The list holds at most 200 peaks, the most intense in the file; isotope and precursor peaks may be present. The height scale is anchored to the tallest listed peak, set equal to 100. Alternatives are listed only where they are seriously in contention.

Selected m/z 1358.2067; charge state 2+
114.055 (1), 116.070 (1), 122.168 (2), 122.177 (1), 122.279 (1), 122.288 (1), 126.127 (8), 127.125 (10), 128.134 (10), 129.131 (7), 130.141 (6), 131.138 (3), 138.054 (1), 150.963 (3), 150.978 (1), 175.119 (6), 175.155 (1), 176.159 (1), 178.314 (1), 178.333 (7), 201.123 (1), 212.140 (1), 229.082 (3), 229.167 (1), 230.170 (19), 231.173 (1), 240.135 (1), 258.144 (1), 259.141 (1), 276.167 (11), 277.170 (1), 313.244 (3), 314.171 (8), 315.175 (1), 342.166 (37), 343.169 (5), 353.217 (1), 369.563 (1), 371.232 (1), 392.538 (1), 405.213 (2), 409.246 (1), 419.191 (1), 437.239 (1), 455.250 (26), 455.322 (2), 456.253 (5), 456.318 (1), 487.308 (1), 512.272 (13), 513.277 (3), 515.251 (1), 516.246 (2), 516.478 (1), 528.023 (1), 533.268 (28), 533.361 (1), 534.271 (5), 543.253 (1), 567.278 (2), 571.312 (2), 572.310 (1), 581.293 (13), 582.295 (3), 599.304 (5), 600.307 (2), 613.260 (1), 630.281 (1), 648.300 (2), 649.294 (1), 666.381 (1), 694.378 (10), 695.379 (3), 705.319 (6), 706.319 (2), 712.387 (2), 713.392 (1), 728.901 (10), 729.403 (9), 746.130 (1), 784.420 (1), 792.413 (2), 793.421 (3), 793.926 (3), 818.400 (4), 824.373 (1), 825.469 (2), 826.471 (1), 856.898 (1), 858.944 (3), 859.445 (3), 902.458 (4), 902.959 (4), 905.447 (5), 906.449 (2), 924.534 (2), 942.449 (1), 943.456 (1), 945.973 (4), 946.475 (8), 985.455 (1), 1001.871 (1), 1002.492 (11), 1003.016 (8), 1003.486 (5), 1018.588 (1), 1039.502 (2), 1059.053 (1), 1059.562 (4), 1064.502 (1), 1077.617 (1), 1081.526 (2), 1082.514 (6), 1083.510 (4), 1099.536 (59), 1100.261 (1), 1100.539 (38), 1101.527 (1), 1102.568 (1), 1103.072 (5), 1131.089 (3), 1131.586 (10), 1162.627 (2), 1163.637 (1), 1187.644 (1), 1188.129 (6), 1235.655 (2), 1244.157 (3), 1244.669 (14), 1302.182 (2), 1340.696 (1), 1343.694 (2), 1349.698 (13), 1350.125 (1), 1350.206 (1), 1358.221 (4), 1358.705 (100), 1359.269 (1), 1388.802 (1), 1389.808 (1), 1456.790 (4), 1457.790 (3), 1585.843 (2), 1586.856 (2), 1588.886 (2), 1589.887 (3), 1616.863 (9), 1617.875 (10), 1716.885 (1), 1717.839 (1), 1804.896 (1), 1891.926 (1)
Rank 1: [Acetyl]-ADLLGSILSSMEK[TMT6plex]PPSLGDQETR - 0.99
Modifications: acetylation on the N-terminus and a TMT 6/10/11-plex tag on K13 | Molecular formula: C113[13C]4H196N29[15N]O41S | Share of listed intensity explained: 71% | Cleavages seen: 22 of 22 | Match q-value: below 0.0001 | Source protein: Sperm-associated antigen 7 (SPAG7, O75391) | Residues: 2-24 | Protein's organism: Homo sapiens | Measured neutral mass: 2714.399 Da | Order taken from the database: none
Annotation:
b1: 114.055
reporter: 126.127
reporter: 127.125
reporter: 128.134
reporter: 129.131
reporter: 130.141
reporter: 131.138
y1: 175.119
internal-SI: 201.123
b2: 229.082
intact tag: 230.170
intact tag isotope: 231.173
internal-LGS-H2O: 240.135
internal-LGS: 258.144
y2-NH3: 259.141
y2: 276.167
y2 isotope: 277.170
a3: 314.171
a3 isotope: 315.175
b3: 342.166
b3 isotope: 343.169
internal-LLGS: 371.232
y3: 405.213
b4-H2O: 437.239
b4: 455.250
internal-K[TMT6plex]P: 455.322
b4 isotope: 456.253
internal-EK[TMT6plex]: 487.308
b5: 512.272
b5 isotope: 513.277
y4-H2O: 515.251
y4-NH3: 516.246
y4: 533.268
y4 isotope: 534.271
internal-PPSLGD: 567.278
a6: 571.312
a6 isotope: 572.310
b6-H2O: 581.293
b6-H2O isotope: 582.295
b6: 599.304
b6 isotope: 600.307
y5-H2O: 630.281
y5: 648.300
b7-H2O: 694.378
b7-H2O isotope: 695.379
y6: 705.319
y6 isotope: 706.319
b7: 712.387
b7 isotope: 713.392
y11^2: 728.901
y11^2 isotope: 729.403
y12-H2O^2: 784.420
y12^2: 793.421
y12^2 isotope: 793.926
y7: 818.400
b8: 825.469
b8 isotope: 826.471
y13^2: 858.944
y13^2 isotope: 859.445
y14^2: 902.458
y14^2 isotope: 902.959
y8: 905.447
y8 isotope: 906.449
y15^2: 945.973
y15^2 isotope: 946.475
y9-NH3: 985.455
y9: 1002.492
y17^2: 1059.053
y10-H2O: 1081.526
y10-NH3: 1082.514
y10-NH3 isotope: 1083.510
y10: 1099.536
y10 isotope: 1100.539
y18^2: 1102.568
y19^2: 1131.089
y20^2: 1187.644
y21-NH3^2: 1235.655
y21^2: 1244.157
prec-NH3^2: 1349.698
prec-NH3^2 isotope: 1350.206
y11: 1456.790
y11 isotope: 1457.790
y12: 1585.843
y12 isotope: 1586.856
a13: 1588.886
a13 isotope: 1589.887
b13: 1616.863
b13 isotope: 1617.875
y13: 1716.885

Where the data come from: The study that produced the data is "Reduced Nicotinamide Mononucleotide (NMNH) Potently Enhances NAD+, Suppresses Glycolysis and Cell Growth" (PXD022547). The sample is from Homo sapiens. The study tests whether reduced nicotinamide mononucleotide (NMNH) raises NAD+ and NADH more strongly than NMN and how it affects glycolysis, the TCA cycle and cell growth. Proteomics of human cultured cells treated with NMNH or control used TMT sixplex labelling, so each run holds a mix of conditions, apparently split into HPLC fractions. For digestion, trypsin was used. Precursors were fragmented using HCD; instrument: Orbitrap Fusion Lumos.